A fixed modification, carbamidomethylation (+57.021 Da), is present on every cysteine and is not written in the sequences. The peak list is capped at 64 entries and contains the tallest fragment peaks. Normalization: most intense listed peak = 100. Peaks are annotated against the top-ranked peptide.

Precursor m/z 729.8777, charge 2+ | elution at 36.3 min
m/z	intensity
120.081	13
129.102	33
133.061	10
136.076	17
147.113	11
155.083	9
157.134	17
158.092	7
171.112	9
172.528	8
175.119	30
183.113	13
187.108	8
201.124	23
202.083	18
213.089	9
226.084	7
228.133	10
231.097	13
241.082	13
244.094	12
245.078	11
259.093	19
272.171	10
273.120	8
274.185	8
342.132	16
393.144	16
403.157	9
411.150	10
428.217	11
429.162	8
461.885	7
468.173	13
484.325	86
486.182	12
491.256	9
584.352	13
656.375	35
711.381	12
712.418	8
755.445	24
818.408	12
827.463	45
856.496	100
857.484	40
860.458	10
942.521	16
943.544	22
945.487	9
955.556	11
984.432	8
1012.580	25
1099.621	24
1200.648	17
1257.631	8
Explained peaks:
175.119  y_1
484.325  y_4
656.375  y_6
755.445  y_7
856.496  y_8
955.556  y_9
1012.580  y_10
1099.621  y_11
1200.648  y_12
259.093  b_2
158.092  y_1-NH3
241.082  b_2-H2O
342.132  b_3-H2O
429.162  b_4-H2O
486.182  b_5-H2O
231.097  a_2
183.113  int(VT-H2O)
201.124  int(VT)
213.089  int(DP)
Candidate: EETSGVTVGDPVLR
Chance of being right: 99%
Lower-ranked matches: n/a
Chemical formula: C61H103N17O24
Matched intensity: 49%
Residues the ladder does not order: G9-D10, P11-L13

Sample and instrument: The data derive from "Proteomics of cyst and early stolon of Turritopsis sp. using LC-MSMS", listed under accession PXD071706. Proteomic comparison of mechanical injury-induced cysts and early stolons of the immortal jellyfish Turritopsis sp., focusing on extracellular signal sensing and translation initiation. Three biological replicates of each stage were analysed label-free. Proteolytic enzyme: trypsin. Instrument: LTQ Orbitrap, HCD.